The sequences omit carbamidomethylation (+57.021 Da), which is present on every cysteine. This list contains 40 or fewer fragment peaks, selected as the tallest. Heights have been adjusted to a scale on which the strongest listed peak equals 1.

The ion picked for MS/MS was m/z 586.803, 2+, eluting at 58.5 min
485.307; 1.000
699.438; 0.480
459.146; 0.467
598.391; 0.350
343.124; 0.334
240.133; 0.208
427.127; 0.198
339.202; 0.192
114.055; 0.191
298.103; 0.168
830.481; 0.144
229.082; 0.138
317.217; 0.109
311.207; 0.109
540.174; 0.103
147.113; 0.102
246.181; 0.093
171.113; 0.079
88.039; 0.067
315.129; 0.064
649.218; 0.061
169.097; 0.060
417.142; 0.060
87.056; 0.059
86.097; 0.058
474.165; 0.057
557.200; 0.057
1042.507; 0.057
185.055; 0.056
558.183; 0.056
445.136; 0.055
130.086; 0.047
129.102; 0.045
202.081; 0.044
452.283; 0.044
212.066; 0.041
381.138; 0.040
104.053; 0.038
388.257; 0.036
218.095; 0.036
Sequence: [Acetyl]-ADNMTIPAAVK 0.99
Modifications: acetylation on the N-terminus
Calculated mass: 1171.5907 Da
Cleavages seen: 10 of 10
Species: Sordaria macrospora
Observed mass: 1171.591 Da
Peak identities:
485.307 → y_5
699.438 → y_7
598.391 → y_6
343.124 → b_3
240.133 → PAA internal
339.202 → PAAV internal
114.055 → b_1
830.481 → y_8
229.082 → b_2
317.217 → y_3
147.113 → y_1
246.181 → y_2
171.113 → AV internal
88.039 → immonium D
315.129 → a_3
169.097 → PA internal
87.056 → immonium N
86.097 → immonium L/I
474.165 → b_4
557.200 → b_5-H2O
558.183 → b_5-NH3
130.086 → y_1-NH3
129.102 → y_1-H2O
104.053 → immonium M
388.257 → y_4

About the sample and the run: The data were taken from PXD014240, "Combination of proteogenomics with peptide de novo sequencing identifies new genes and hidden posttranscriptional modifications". Derived from Sordaria macrospora. Experimental condition: strain: R19027 (wild type); genotype: wild type; genome: PRJNA391581; material: mycelium; time: 7 days; medium: BMM liquid medium; method: trypsin digestion, pH 8. Proteins were digested with trypsin.